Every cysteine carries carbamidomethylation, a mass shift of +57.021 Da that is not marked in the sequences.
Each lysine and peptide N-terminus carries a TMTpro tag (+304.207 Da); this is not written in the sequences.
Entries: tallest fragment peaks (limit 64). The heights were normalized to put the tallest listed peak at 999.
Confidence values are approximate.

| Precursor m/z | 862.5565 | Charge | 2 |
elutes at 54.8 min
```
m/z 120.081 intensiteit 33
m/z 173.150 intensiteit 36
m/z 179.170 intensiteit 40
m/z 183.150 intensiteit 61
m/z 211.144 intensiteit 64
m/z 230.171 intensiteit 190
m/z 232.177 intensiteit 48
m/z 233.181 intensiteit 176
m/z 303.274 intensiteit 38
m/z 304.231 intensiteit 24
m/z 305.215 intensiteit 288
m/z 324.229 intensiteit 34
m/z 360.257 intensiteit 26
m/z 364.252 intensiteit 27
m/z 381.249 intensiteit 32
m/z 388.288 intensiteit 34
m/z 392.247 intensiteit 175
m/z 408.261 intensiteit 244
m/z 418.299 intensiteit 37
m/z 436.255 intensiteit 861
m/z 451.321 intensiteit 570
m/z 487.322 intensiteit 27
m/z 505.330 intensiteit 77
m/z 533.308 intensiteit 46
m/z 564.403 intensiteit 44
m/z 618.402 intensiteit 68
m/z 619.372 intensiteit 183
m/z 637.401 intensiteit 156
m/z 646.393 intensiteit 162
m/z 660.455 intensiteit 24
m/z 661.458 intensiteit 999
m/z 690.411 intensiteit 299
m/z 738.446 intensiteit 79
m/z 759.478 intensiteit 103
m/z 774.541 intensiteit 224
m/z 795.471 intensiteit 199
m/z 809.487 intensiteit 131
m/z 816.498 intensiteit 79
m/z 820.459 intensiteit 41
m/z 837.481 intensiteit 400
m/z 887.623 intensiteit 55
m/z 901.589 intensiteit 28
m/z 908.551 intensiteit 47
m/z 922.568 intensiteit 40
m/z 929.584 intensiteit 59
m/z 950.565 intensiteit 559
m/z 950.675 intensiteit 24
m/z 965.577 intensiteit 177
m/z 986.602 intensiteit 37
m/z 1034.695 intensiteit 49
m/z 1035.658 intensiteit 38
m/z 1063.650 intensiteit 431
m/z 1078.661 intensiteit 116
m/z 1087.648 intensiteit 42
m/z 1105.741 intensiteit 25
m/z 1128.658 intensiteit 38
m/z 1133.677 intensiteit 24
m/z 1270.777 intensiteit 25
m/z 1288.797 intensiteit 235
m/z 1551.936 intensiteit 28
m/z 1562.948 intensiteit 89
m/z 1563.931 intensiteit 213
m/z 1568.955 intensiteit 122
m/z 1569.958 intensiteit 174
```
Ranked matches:
1) SLNAFLLPIK, probability 99%
Modifications: only the fixed ones
Molecular formula: C70[13C]14H140N14[15N]4O19
Calculated mass: 1723.0893 Da
Precursor mass error: +5.3 ppm
Cleavages seen: 9 of 9
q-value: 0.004
Protein match: GMP synthase [glutamine-hydrolyzing] (GMPS, P49915)
Taxon: Homo sapiens
Precursor neutral mass: 1723.098 Da
Specificity: one end was not made by the enzyme
Order not fixed by the main ion series: none
Peaks accounted for:
y1 451.321
y2 564.403
y3 661.458
y4 774.541
y5 887.623
y6 1034.695
y7 1105.741
b1 392.247
b2 505.330
b3 619.372
b4 690.411
b5 837.481
b6 950.565
b7 1063.650
b2-H2O 487.322
b5-NH3 820.459
a1 364.252
a5 809.487
a6 922.568
a7 1035.658
internal LP-CO 183.150
internal LP 211.144
internal LLP 324.229
Imm-F 120.081
cleaved tag 305.215

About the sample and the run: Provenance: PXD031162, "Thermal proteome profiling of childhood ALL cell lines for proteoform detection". The biological material was derived from Homo sapiens. The sample: material: cells; health: childhood B cell precursor acute lymphoblastic leukemia; extract: soluble protein after heat treatment; fraction: 56. The proteins underwent trypsin digestion. Tandem mass spectra were obtained on Q Exactive HF by means of HCD fragmentation.